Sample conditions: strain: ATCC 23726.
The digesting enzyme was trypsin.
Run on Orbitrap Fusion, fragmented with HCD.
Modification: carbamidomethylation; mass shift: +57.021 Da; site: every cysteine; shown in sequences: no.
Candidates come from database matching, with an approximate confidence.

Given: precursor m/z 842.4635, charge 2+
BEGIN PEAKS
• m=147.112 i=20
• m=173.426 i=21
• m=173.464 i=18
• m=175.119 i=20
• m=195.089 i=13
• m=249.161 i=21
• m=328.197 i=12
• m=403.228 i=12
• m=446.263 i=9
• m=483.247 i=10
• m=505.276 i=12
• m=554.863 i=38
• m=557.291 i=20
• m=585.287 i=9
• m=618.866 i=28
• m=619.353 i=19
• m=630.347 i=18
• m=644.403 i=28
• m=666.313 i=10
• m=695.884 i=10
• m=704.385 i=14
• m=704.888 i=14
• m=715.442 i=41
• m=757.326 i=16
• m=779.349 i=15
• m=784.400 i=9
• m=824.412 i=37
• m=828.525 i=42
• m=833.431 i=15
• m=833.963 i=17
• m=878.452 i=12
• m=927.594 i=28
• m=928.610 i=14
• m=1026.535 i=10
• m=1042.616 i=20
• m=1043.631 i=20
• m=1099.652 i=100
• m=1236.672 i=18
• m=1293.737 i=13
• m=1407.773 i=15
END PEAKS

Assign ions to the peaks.
175.119 (y1) | 195.089 (int(GH)) | 249.161 (a2) | 585.287 (b5) | 618.866 (y12^2) | 644.403 (y6) | 695.884 (b14-H2O^2) | 704.385 (y14^2) | 704.888 (b14^2) | 715.442 (y7) | 757.326 (b7) | 828.525 (y8) | 833.963 (precursor-NH3^2) | 927.594 (y9) | 1042.616 (y10) | 1099.652 (y11) | 1293.737 (y13) | 1407.773 (y14)

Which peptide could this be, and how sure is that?
YLNGHGDVIAGLVVTR (0.99)